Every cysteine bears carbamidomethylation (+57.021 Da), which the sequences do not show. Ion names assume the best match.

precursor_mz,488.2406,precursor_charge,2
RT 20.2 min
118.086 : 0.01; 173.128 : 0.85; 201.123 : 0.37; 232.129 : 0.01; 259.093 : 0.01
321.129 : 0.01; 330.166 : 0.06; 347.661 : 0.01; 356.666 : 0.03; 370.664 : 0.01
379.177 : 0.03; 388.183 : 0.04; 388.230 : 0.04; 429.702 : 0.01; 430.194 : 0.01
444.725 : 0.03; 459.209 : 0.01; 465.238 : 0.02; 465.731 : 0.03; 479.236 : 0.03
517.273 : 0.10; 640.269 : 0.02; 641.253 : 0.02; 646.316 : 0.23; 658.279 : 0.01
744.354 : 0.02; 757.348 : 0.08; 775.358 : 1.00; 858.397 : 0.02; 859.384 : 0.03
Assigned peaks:
m/z 118.086: y1
m/z 232.129: y2
m/z 388.230: y3
m/z 517.273: y4
m/z 646.316: y5
m/z 775.358: y6
m/z 388.183: y6^2
m/z 444.725: y7^2
m/z 201.123: b2
m/z 330.166: b3
m/z 459.209: b4
m/z 744.354: b6
m/z 858.397: b7
m/z 429.702: b7^2
m/z 757.348: y6-H2O
m/z 379.177: y6-H2O^2
m/z 173.128: a2
m/z 479.236: parent-H2O^2
m/z 259.093: internal-EE
ID: SIEEERNV [confident]
Elemental formula: C39H66N12O17
Theoretical neutral mass: 974.4669 Da
Error: -0.2 ppm
Backbone bonds with an ion: 7 of 7
Measured neutral mass: 974.467 Da

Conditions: Fragmentation: HCD. The peptides are synthetic standards.